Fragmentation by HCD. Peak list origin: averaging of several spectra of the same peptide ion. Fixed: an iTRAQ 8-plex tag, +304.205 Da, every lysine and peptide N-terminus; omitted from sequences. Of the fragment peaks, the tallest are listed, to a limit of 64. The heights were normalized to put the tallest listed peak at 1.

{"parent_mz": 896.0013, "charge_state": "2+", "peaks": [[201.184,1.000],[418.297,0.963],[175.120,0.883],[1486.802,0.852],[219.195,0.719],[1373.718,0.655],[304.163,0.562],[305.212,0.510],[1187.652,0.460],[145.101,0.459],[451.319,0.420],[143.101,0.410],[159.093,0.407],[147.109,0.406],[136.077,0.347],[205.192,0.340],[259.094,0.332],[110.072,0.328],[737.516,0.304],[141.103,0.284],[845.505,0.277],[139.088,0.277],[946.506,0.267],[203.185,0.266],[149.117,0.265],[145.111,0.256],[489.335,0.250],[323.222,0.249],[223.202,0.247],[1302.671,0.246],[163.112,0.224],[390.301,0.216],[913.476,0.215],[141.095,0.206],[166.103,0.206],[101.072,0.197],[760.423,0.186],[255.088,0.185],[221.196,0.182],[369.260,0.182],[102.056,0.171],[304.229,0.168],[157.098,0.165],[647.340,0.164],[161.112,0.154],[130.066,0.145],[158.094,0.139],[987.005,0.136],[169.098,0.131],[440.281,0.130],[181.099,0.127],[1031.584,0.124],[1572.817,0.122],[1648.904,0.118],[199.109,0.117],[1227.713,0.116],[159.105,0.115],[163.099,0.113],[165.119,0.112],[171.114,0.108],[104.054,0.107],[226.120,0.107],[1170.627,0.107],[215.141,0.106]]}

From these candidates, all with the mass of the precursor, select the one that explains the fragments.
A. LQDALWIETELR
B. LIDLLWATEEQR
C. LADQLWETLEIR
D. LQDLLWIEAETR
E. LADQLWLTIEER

Chosen: E (LADQLWLTIEER). Matched b and y ions: 8 for A, 3 for B, 10 for C, 3 for D and 12 for E.

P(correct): 99%
Fragment ions: imm. Q 101.072, imm. E 102.056, y1-NH3 158.094, imm. W 159.093, y1 175.120, y2 304.163, whole tag 305.212, a1 390.301, b1 418.297, b2 489.335, y5 647.340, y6 760.423, b5 845.505, y7 946.506, b6 1031.584, y9-NH3 1170.627, y9 1187.652, b8-H2O 1227.713, y10 1302.671, y11 1373.718